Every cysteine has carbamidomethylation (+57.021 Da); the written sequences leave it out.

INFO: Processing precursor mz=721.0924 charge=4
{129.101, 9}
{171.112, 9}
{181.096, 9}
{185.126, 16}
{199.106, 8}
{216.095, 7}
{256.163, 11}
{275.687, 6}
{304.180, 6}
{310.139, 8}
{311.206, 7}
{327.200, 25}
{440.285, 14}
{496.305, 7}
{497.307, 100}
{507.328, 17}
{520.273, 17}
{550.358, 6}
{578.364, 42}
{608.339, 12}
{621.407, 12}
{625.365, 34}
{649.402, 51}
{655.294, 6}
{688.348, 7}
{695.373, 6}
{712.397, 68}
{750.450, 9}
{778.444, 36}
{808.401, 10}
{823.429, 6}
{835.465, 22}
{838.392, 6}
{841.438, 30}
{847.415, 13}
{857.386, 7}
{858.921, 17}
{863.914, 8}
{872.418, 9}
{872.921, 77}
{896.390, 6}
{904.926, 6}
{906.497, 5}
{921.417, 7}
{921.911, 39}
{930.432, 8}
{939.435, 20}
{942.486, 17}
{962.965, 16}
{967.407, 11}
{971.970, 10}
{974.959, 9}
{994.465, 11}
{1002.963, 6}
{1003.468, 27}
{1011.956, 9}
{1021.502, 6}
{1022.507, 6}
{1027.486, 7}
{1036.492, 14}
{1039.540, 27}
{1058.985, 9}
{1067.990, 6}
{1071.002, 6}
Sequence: LR(+10)GAVAAEGAS(ph)DTER(+10)EEPTESQGLAAR(+10) (highly likely, 95%)
Modified residues: a heavy SILAC label on R2, phosphorylation on S11, a heavy SILAC label on R15 and a heavy SILAC label on R27
Elemental formula: C94[13C]18H188N25[15N]12O48P
Theoretical neutral mass: 2880.3393 Da
Share of listed intensity explained: 82%
Protein's organism: Homo sapiens
Order not shown by the fragments: L1-V5, T13-E16
Labelled peaks: 171.112 [internal AV], 181.096 [internal PT-H2O], 185.126 [y1], 199.106 [internal PT], 216.095 [internal SQ], 256.163 [y2], 327.200 [y3], 440.285 [y4], 497.307 [y5], 507.328 [b5], 520.273 [y10++], 578.364 [b6], 608.339 [y6-NH3], 621.407 [a7], 625.365 [y6], 649.402 [b7], 695.373 [y7-NH3], 712.397 [y7], 750.450 [a8], 778.444 [b8], 808.401 [b16-H3PO4++], 823.429 [y8-H2O], 835.465 [b9], 841.438 [y8], 847.415 [y15++], 857.386 [b16++], 872.921 [b17-H3PO4++], 904.926 [y16++], 906.497 [b10], 921.911 [b17++], 939.435 [y17-H3PO4++], 942.486 [y9], 971.970 [b19-H3PO4++], 974.959 [y18-H3PO4++], 1003.468 [y19-H3PO4++], 1011.956 [b19-H2O++], 1022.507 [y10-NH3], 1036.492 [b20-H3PO4++], 1039.540 [y10], 1067.990 [y20-H3PO4++]

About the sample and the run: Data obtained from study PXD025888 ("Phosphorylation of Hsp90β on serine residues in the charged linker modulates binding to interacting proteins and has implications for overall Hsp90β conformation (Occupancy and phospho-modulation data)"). Sample organism: Homo sapiens. Mass spectrometer used: Orbitrap Fusion.